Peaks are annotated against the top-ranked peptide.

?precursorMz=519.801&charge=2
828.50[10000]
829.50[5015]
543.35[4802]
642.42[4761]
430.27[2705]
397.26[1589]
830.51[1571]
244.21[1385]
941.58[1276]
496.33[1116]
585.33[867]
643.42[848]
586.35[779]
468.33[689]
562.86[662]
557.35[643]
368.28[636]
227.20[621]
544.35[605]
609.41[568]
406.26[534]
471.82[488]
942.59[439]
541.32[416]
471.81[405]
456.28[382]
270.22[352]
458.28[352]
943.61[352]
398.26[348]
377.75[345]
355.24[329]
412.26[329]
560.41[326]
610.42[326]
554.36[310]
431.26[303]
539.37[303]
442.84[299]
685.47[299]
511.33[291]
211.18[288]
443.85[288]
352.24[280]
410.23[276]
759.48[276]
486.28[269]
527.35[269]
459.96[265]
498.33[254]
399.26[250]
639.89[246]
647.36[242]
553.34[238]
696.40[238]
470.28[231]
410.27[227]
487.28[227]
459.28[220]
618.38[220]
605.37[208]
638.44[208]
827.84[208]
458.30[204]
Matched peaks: 244.21 [y2 +PK]; 430.27 [y4 +GE]; 543.35 [y5 +L]; 642.42 [y6 +V]; 828.50 [y7 +W]; 941.58 [y8 +I]; 211.18 [b2 +PI]; 397.26 [b3 +W]; 496.33 [b4 +V]; 609.41 [b5 +L]; 227.20 [y2-17]; 355.24 [y3-18]; 412.26 [y4-18]; 468.33 [a4]; 638.44 [a6]; 398.26 [b3 isotope]; 431.26 [y4 isotope]; 544.35 [y5 isotope]; 643.42 [y6 isotope]; 829.50 [y7 isotope]; 942.59 [y8 isotope]
Possible sequences: {"PIWVLGEPK": 0.99}
Elemental formula: C51H79N11O12
Matched intensity: 70%
Cleavages seen: 6 of 8
Source protein: Transcriptional modulator WTM1 (WTM1, Q12363)
Residues: 257-265
Organism: Saccharomyces cerevisiae
Order taken from the database: G6-E7, P8-K9

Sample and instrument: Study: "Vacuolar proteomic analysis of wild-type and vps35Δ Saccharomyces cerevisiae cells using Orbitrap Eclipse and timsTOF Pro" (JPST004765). The sample analysed here came from Saccharomyces cerevisiae. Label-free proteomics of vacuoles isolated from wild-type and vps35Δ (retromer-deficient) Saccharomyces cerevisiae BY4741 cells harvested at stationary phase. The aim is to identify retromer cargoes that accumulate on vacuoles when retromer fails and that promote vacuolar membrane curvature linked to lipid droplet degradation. The sample: strain: BY4741; material: isolated vacuoles; genotype: wild type; time: stationary phase. The protein sample was treated with trypsin for digestion. Fragment m/z values are accurate only to about 0.5.